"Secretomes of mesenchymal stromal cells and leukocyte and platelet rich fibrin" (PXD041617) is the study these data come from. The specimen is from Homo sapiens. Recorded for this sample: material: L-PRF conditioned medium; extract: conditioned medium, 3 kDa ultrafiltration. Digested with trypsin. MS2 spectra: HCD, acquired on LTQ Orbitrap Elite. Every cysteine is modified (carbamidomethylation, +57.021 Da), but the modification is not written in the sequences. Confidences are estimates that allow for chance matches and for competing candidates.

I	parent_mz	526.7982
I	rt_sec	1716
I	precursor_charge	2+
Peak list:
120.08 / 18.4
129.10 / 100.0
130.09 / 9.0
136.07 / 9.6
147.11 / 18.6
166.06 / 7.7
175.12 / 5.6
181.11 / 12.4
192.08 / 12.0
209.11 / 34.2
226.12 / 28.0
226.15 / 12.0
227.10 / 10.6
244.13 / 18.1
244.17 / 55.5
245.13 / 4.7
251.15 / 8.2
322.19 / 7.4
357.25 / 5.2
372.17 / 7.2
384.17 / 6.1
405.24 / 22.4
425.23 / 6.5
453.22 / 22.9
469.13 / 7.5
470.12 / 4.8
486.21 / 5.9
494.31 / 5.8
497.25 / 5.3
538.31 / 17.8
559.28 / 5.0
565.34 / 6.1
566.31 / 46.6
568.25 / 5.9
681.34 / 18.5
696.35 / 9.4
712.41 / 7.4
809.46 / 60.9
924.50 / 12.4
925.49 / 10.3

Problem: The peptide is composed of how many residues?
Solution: A total of 9 residues.

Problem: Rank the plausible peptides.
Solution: KDPFAHLPK 99%

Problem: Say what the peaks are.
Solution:
* 147.11 = y1
* 244.17 = y2
* 357.25 = y3
* 494.31 = y4
* 565.34 = y5
* 712.41 = y6
* 809.46 = y7
* 405.24 = y7^2+
* 924.50 = y8
* 244.13 = b2
* 559.28 = b5
* 696.35 = b6
* 129.10 = y1-H2O
* 130.09 = y1-NH3
* 226.15 = y2-H2O
* 226.12 = b2-H2O
* 227.10 = b2-NH3
* 245.13 = internal-PF
* 251.15 = internal-HL
* 322.19 = internal-AHL
* 453.22 = internal-PFAH
* 566.31 = internal-PFAHL
* 120.08 = imm. F